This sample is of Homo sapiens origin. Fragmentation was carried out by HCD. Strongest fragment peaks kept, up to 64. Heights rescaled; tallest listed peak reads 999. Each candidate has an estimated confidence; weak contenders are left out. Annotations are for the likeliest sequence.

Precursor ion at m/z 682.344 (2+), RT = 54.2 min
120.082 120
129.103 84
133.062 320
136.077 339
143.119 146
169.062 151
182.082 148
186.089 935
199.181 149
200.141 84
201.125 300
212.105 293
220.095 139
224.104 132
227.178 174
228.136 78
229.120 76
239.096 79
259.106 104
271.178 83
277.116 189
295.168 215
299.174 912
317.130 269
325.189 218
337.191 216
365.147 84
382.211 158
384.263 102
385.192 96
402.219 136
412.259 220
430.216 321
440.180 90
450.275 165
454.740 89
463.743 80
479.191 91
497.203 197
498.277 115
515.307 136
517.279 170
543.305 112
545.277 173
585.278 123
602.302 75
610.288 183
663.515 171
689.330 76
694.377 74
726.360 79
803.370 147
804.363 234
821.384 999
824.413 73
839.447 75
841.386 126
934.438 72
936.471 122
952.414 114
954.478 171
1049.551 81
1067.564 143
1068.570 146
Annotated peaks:
| m/z | ion |
|---|---|
| 133.062 | y1 +N |
| 220.095 | y2 +S |
| 277.116 | y3 +G |
| 440.180 | y4 +Y |
| 497.203 | y5 +G |
| 610.288 | y6 +I |
| 821.384 | y8 +PN |
| 186.089 | b2 +GQ |
| 299.174 | b3 +I |
| 412.259 | b4 +L |
| 543.305 | b5 +M |
| 259.106 | y3-H2O |
| 479.191 | y5-H2O |
| 803.370 | y8-H2O |
| 804.363 | y8-NH3 |
| 169.062 | b2-NH3 |
| 271.178 | a3 |
| 384.263 | a4 |
| 515.307 | a5 |
| 199.181 | internal IL-CO |
| 200.141 | internal NI-CO |
| 212.105 | internal PN |
| 227.178 | internal IL |
| 228.136 | internal NI |
| 325.189 | internal PNI |
| 365.147 | internal GYGS |
| 382.211 | internal PNIG |
| 545.277 | internal PNIGY |
| 602.302 | internal PNIGYG |
| 136.077 | immonium Y |
Sequence: GQILMPNIGYGSN
ID confidence: 0.99
Also possible: n/a
Modifications: none
Monoisotopic mass: 1362.6602 Da
Protein's organism: Homo sapiens